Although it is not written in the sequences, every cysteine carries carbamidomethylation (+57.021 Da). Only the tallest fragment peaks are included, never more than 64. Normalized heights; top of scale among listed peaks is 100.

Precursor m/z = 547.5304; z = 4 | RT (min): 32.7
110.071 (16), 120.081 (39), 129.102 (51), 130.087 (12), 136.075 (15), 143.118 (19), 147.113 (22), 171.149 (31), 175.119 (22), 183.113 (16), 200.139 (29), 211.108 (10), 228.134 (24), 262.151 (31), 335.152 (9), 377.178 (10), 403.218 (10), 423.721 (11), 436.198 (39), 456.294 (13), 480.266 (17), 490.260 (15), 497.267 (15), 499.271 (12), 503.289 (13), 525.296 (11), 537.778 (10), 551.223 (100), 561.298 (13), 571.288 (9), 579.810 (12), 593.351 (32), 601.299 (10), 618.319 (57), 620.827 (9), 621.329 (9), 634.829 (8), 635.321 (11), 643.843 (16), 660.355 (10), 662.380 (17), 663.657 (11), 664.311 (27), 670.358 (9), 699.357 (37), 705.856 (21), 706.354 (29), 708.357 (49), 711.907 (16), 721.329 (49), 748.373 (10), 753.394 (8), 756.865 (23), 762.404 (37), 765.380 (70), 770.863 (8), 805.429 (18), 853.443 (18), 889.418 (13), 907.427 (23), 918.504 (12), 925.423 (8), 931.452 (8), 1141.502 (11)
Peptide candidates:
1. VVTRHPDLKTDGFGIDTCR (prob. 0.99)
Modifications: only the fixed ones
Chemical formula: C93H151N29O30S
Calculated monoisotopic mass: 2186.0902 Da
Bonds covered: 14 of 18
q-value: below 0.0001
Annotated peaks:
- imm(H), 110.07
- imm(F), 120.08
- a2, 171.15
- y1, 175.12
- y2, 335.15
- b7++, 403.22
- y3, 436.20
- b4, 456.29
- y4, 551.22
- b5, 593.35
- b17+++, 618.32
- b12++, 660.36
- y17+++, 663.66
- y5, 664.31
- y6, 721.33
- b14-H2O++, 753.39
- b14++, 762.40
- b7, 805.43
- b8, 918.50
- y8, 925.42
- y10, 1141.50
Likely also present: NLYREGSSIGAIDSR (3+, m/z 546.61): b2 228.13, y2 262.15, y3 377.18, y4 490.26, y5 561.30, b8 907.43

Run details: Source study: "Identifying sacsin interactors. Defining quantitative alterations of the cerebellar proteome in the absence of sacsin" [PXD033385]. Organisms in this study: Homo sapiens and Mus musculus. Recorded for this sample: strain: C57BL/6; material: cerebellum; genotype: Sacs knockout; extract: whole tissue lysate (8 M urea); method: Orbitrap Exploris 480. Proteins were cut into peptides with trypsin. How were the ions fragmented? By HCD.